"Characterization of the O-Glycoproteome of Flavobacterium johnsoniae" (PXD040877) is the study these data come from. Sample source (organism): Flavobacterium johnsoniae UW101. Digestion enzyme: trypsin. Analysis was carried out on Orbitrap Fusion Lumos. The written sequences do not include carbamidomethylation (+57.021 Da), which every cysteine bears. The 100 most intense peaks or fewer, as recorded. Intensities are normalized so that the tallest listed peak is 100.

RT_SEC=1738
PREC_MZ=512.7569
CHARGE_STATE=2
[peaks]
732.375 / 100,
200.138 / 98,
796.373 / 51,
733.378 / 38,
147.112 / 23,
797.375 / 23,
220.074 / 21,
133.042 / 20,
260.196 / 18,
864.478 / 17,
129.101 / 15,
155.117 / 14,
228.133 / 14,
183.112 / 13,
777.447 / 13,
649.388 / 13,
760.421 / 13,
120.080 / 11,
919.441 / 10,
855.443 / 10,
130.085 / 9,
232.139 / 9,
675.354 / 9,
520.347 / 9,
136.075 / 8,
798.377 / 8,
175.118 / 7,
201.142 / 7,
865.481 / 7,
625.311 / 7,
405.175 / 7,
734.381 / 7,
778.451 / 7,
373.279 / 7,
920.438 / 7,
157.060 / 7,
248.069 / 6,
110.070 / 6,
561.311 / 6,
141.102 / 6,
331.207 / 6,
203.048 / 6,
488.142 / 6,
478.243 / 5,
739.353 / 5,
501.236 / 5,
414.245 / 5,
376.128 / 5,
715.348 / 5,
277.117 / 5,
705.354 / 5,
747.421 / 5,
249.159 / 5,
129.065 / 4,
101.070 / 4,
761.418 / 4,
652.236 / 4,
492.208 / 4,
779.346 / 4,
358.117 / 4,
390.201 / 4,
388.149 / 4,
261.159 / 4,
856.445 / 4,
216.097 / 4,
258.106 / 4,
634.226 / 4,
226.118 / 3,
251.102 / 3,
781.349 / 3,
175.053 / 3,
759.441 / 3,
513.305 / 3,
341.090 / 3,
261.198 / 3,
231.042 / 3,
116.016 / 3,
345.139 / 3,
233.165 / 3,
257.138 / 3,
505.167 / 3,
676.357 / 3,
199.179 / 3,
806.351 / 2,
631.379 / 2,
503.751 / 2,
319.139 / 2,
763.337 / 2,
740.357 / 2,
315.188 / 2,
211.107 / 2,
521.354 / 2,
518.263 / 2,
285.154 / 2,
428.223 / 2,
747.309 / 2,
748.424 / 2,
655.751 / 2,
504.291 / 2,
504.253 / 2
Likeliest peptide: CSQEFLLK
ID confidence: 99%
Error: -6.5 ppm
Intensity explained: 31%
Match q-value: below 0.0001
Protein: DNA polymerase III subunit gamma/tau (dnaX, A5FB95)
Location: 310-317
Residues the ladder does not order: none
Annotation:
y1	147.112
a2	220.074
a1	133.042
y2	260.196
y7	864.478
y1-H2O	129.101
y6	777.447
y5	649.388
y6-NH3	760.421
immonium F	120.080
y1-NH3	130.085
y4	520.347
y7 isotope	865.481
int QEF	405.175
y6 isotope	778.451
y3	373.279
b2	248.069
b4-NH3	488.142
b3	376.128
immonium Q	101.070
y6-NH3 isotope	761.418
b5	652.236
int SQEF	492.208
b3-H2O	358.117
int EFL	390.201
b5-H2O	634.226
y6-H2O	759.441
y2 isotope	261.198
int SQE	345.139
b4	505.167
y5-H2O	631.379
precursor-H2O++	503.751
y4 isotope	521.354
b6-H2O	747.309
precursor-H2O++ isotope	504.253